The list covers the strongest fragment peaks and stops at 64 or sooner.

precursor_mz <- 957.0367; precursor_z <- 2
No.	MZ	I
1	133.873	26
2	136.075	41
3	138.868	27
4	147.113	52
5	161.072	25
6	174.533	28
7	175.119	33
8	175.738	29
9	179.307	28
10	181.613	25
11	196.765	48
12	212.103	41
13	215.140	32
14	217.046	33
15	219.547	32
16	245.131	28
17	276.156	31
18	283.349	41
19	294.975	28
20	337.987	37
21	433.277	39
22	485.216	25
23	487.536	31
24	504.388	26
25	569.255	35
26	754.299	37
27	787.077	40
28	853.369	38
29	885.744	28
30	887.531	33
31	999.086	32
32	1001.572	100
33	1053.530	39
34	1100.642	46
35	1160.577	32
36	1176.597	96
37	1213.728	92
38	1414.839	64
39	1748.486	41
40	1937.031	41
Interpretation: EVGDVSILVNNAGIVTGKK - 90%
Mass error: -2.1 ppm
Matched intensity: 25%
Backbone bonds with an ion: 6 of 18
From protein: Epidermal retinal dehydrogenase 2 (LOC127370060, A0A8P4K722)
Observed mass: 1912.059 Da
Stretches of unproven order: E1-I7, N11-V15, T16-K18
Annotated peaks:
147.113  y1
433.277  y4
569.255  b6-H2O
887.531  y9
1001.572  y10
1100.642  y11
1213.728  y12

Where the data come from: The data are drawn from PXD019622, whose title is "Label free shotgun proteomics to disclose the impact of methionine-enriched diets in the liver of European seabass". The sample was obtained from Dicentrarchus labrax. Sample conditions: material: liver; time: 85 days of feeding. Enzyme used for proteolysis: trypsin. Instrument | Q Exactive.